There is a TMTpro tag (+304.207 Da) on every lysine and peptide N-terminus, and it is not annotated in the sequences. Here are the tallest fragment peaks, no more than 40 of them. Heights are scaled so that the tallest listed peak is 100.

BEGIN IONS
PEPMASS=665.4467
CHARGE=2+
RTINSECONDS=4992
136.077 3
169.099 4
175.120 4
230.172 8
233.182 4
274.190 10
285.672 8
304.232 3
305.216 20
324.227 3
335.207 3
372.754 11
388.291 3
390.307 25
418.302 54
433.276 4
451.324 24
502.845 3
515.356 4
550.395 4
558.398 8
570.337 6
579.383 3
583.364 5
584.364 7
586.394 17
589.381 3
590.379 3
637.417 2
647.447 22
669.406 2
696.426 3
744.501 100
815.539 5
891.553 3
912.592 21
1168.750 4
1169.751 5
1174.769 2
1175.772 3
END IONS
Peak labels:
  451.32 y_1+ +K
  550.40 y_2+ +V
  647.45 y_3+ +P
  744.50 y_4+ +P
  372.75 y_4++
  815.54 y_5+ +A
  912.59 y_6+ +P
  418.30 b_1+ +L
  515.36 b_2+ +P
  586.39 b_3+ +A
  390.31 a_1+
  558.40 a_3+
  169.10 int PA
  305.22 tag ion
Possible peptides:
1. LPAPPVK (confidence 99%)
Chemical formula: C51[13C]14H110N10[15N]4O14 | Calculated mass: 1328.8677 Da | Precursor mass error: +8.4 ppm | Explained intensity: 74% | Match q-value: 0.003 | Protein: Rab effector MyRIP (Myrip, Q8K3I4) | Position in protein: 800-806 | Protein's organism: Mus musculus | Measured neutral mass: 1328.879 Da

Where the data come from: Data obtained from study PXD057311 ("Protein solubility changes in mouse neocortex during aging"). Source species: Mus musculus. Conditions of this sample: run type: fraction series; material: neocortex; fraction: basic pH fraction 20. The protease used was trypsin. Fragmentation was carried out by HCD, with Orbitrap Exploris 480 as the instrument.